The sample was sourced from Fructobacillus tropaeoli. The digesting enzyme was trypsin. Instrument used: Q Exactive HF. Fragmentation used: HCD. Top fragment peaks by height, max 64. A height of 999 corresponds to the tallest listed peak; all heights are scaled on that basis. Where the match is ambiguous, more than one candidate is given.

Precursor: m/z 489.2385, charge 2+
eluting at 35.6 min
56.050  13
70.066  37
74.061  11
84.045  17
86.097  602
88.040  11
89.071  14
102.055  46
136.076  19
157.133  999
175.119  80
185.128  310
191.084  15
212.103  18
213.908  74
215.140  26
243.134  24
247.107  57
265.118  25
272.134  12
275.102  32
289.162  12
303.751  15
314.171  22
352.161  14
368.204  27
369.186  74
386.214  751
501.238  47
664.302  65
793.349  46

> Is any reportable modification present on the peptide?
No.

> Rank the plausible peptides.
AIEYDPNR
Estimated confidence: confident
Close rivals: -

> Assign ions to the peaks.
175.119 [y1+]; 289.162 [y2+]; 386.214 [y3+]; 501.238 [y4+]; 664.302 [y5+]; 793.349 [y6+]; 185.128 [b2+]; 314.171 [b3+]; 272.134 [y2-NH3+]; 368.204 [y3-H2O+]; 369.186 [y3-NH3+]; 157.133 [a2+]; 212.103 [int(PN)]; 215.140 [int(IE-CO)]; 243.134 [int(IE)]; 70.066 [immonium P]; 84.045 [immonium E-H2O]; 86.097 [immonium L/I]; 88.040 [immonium D]; 102.055 [immonium E]; 136.076 [immonium Y]